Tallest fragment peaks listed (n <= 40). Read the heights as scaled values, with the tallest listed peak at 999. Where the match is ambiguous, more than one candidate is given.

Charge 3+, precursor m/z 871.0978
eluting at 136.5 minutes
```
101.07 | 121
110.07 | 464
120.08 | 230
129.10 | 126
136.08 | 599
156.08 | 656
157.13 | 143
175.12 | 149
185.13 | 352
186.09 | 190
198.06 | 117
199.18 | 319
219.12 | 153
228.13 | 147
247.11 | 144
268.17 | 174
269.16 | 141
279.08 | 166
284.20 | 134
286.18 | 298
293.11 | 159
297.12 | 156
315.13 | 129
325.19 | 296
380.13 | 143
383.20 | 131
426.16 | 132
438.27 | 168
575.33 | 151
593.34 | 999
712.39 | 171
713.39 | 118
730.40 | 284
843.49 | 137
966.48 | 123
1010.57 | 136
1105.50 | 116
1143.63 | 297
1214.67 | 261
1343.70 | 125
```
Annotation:
101.07	imm(Q)
110.07	imm(H)
136.08	imm(Y)
156.08	y1
157.13	a2
185.13	b2
186.09	int(QG)
219.12	int(M(+15.99)V-CO)
228.13	int(VQ)
247.11	int(M(+15.99)V)
268.17	b3-H2O
269.16	y2
279.08	int(MM(+15.99))
286.18	b3
293.11	int(EY)
297.12	int(GQE-H2O)
315.13	int(GQE)
325.19	int(PLN)
380.13	int(TMM(+15.99))
383.20	y3
438.27	int(PLNL)
593.34	y5
730.40	y6
843.49	y7
1105.50	b10
1143.63	y11
1214.67	y12
1343.70	y13
Assignment: LATMM(+15.99)VQGQEYEAGGSVIHPLNLH (leaning, 75%) or LATM(+15.99)MVQGQEYEAGGSVIHPLNLH (doubtful, 20%)
The fragments leave the site open.
Protein's organism: Homo sapiens | Precursor neutral mass: 2610.272 Da

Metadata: The biological source of the sample is Homo sapiens. Experimental condition: material: breast tumour tissue (FFPE) spiked with super-SILAC mix. Note that fragmentation was by HCD.